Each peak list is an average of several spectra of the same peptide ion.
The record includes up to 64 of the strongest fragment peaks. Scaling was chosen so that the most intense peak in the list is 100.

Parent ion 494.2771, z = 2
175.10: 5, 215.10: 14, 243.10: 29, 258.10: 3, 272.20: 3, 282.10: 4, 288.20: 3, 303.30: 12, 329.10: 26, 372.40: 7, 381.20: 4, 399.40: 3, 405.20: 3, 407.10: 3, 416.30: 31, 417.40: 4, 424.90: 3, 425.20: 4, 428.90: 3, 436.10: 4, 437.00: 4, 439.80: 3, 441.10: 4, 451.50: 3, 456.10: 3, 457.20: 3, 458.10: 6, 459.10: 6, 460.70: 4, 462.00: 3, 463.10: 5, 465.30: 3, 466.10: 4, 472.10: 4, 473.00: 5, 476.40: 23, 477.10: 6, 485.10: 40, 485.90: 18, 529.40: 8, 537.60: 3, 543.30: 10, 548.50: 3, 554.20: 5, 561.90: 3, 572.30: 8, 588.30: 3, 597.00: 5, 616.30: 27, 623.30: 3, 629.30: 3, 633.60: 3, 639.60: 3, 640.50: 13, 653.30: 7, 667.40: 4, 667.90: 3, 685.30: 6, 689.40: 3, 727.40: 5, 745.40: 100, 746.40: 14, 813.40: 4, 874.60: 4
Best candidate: LEESLLQR - 99%
PTMs: none
Intensity explained: 58%
Cleavages seen: 6 of 7
Order not shown by the fragments: L1-E2
Assigned peaks:
y1: 175.10
a2: 215.10
b2: 243.10
y2: 303.30
y3: 416.30
y3+i: 417.40
b4-18: 441.10
b4: 459.10
parent-18^2: 485.10
y4: 529.40
b5-18: 554.20
b5: 572.30
y5: 616.30
b6-18: 667.40
b6: 685.30
y6-18: 727.40
y6: 745.40
y6+i: 746.40
b7: 813.40

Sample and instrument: The sample material stems from Schizosaccharomyces pombe. Precursor fragmentation: CID. Fragment masses are of low resolution, good to about 0.5 m/z.